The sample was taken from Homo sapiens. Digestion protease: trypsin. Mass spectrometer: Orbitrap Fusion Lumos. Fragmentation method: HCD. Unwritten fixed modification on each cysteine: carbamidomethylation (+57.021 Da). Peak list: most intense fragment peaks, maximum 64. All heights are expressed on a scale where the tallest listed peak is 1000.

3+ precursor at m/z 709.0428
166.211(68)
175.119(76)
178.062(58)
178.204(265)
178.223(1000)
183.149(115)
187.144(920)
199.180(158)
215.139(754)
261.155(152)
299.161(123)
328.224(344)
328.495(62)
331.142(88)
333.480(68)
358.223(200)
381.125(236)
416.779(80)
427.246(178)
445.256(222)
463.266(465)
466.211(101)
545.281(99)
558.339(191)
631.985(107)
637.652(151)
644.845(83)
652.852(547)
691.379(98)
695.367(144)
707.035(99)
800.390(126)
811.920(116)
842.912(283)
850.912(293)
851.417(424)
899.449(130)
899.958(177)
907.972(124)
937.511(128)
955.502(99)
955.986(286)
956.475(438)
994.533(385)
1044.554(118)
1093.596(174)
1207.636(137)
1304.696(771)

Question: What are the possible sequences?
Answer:
- TLLLCGYPNVGK[+114.0429]SSFINK | 98%

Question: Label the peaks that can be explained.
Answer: 261.155 y2+; 695.367 y6+; 937.511 y7+; 994.533 y8+; 1093.596 y9+; 1207.636 y10+; 1304.696 y11+; 652.852 y11++; 842.912 y14++; 899.449 y15++; 955.986 y16++; 215.139 b2+; 328.224 b3+; 187.144 a2+; 331.142 internal LCG; 381.125 internal CGY; 899.958 y15++ M+1

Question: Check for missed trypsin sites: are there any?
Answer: None were missed.